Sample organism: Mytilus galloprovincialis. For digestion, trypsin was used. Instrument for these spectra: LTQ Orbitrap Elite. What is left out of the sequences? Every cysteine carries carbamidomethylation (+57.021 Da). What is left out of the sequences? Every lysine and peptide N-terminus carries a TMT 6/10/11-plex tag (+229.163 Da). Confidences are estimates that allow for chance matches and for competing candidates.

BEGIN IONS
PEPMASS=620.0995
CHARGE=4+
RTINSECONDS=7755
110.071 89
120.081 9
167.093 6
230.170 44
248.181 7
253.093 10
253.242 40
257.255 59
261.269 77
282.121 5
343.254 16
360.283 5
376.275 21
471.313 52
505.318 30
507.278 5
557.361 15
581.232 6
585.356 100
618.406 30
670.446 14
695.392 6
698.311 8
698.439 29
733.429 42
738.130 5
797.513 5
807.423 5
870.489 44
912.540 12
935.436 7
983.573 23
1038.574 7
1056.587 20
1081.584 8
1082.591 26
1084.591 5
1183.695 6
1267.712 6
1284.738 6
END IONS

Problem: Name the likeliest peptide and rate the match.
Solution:
1. LQNIVDSGHTTVIHDLEK, 99%

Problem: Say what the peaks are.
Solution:
376.275  y1
505.318  y2
618.406  y3
733.429  y4
870.489  y5
983.573  y6
1183.695  y8
1284.738  y9
343.254  b1
471.313  b2
585.356  b3
698.439  b4
797.513  b5
912.540  b6
1056.587  b8
1267.712  y9-NH3
1038.574  b8-H2O
557.361  a3
670.446  a4
253.093  int(HD)
282.121  int(SGH)
110.071  immonium H
230.170  tag ion

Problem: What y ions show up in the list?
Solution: y1, y2, y3, y4, y5, y6, y8 and y9.

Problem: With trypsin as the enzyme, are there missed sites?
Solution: None.

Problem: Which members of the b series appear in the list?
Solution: b1, b2, b3, b4, b5, b6 and b8.

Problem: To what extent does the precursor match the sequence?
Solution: The error is -0.1 ppm, given a calculated m/z of 620.0996.